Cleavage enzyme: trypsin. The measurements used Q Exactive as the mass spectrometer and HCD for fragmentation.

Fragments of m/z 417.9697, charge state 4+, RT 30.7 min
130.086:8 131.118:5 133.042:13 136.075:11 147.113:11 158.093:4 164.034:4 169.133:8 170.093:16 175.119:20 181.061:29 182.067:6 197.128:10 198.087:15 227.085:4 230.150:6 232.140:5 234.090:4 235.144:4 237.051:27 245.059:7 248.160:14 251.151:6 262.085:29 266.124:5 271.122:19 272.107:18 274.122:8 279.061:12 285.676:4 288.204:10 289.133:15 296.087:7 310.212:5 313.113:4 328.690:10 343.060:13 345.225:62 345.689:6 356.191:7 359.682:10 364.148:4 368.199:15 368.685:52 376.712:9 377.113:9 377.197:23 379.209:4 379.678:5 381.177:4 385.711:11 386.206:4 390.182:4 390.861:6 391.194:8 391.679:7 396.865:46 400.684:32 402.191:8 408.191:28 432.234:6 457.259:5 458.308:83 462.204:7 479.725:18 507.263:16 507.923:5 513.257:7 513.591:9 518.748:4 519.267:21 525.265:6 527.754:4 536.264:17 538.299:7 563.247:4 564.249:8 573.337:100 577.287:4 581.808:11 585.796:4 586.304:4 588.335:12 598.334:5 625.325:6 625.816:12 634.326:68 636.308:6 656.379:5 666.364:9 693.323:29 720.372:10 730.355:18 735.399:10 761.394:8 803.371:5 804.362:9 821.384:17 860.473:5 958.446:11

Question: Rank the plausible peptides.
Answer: IC[Carbamidomethyl]KPVLHQGEVC[Carbamidomethyl]TK
Certainty: almost certain, 99%

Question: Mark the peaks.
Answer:
130.086: y1-17
133.042: Imm-C(cam)
147.113: y1
230.150: y2-18
248.160: y2
274.122: b2
310.212: internal PVL
379.209: internal LHQ
390.182: y3-18
402.191: y7-18(2+)
408.191: y3
479.725: y8(2+)
507.263: y4
519.267: y13(3+)
527.754: y9-17(2+)
536.264: y9(2+)
577.287: y10-17(2+)
581.808: b10(2+)
585.796: y10(2+)
598.334: b5
625.325: y11-18(2+)
625.816: y11-17(2+)
634.326: y11(2+)
636.308: y5
693.323: y6
803.371: y7-18
804.362: y7-17
821.384: y7
958.446: y8

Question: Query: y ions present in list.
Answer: y1, y2, y3, y4, y5, y6, y7, y8, y9, y10, y11 and y13.

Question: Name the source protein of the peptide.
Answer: Dickkopf-related protein 2 (Dkk2, Q9QYZ8), residues 203 to 216.

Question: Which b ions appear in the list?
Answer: b2, b5 and b10.